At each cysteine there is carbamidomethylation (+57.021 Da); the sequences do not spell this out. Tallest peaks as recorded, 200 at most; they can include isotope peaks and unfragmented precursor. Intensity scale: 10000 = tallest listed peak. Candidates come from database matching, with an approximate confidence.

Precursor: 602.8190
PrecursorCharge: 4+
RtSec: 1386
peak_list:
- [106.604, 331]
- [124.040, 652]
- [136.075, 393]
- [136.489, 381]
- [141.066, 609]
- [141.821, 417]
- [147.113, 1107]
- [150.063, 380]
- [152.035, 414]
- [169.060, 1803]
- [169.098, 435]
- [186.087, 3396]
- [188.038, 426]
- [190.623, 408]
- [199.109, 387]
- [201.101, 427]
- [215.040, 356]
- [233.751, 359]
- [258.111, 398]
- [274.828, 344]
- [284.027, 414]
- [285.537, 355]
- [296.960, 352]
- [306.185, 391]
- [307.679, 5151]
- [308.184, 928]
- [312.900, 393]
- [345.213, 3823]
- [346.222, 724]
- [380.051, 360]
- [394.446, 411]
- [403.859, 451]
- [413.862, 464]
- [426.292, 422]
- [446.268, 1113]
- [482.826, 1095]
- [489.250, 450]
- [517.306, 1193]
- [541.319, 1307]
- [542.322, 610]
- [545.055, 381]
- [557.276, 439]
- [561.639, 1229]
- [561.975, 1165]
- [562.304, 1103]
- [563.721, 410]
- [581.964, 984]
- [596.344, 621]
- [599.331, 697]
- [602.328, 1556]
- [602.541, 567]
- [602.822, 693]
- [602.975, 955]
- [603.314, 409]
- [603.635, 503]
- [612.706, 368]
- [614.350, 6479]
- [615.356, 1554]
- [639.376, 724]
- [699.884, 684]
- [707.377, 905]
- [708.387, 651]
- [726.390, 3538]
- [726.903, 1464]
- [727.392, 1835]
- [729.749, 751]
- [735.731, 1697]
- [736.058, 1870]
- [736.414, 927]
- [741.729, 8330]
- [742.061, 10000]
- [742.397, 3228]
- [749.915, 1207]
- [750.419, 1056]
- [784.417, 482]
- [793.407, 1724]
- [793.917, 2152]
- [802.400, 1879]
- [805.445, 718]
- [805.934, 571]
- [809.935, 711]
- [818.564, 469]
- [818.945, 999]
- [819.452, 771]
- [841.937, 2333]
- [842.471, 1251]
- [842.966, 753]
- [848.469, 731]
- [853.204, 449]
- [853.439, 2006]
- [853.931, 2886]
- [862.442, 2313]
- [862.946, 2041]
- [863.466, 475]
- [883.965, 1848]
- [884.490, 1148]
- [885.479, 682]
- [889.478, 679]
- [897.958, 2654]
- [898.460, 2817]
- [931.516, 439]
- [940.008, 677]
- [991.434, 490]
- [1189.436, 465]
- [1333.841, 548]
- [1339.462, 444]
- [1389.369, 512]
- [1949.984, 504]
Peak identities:
147.11: y(1) +K
345.21: y(3) +PT
446.27: y(4) +T
517.31: y(5) +A
614.35: y(6) +P
307.68: y(6)^2+
793.41: y(16)^2+
841.94: y(17)^2+ +P
741.73: y(22)^3+
784.42: y(23)^3+ +Q
186.09: b(2) +GQ
726.39: b(7)
862.44: b(17)^2+
897.96: b(18)^2+ +A
596.34: y(6)-H2O
169.06: b(2)-NH3
853.44: b(17)-H2O^2+
853.93: b(17)-NH3^2+
602.82: prec^4+
169.10: internal AP
199.11: internal TP
615.36: y(6) isotope
727.39: b(7) isotope
742.06: y(22)^3+ isotope
742.40: y(22)^3+ 2nd isotope
862.95: b(17)^2+ isotope
898.46: b(18)^2+ isotope
Shortlist:
#1 GQPRTVSPSTIRDGPSSAPATPTK (0.90)
PTMs: none | Molecular formula: C101H170N32O36 | Error: +0.6 ppm | Bonds covered: 10 of 23 | From protein: Deubiquitinating protein VCPIP1 (VCPIP1, Q96JH7) | Protein positions: 741-764 | Species: Homo sapiens

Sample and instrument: Species: Homo sapiens. Proteins were digested with trypsin. The peptide ions were fragmented by HCD.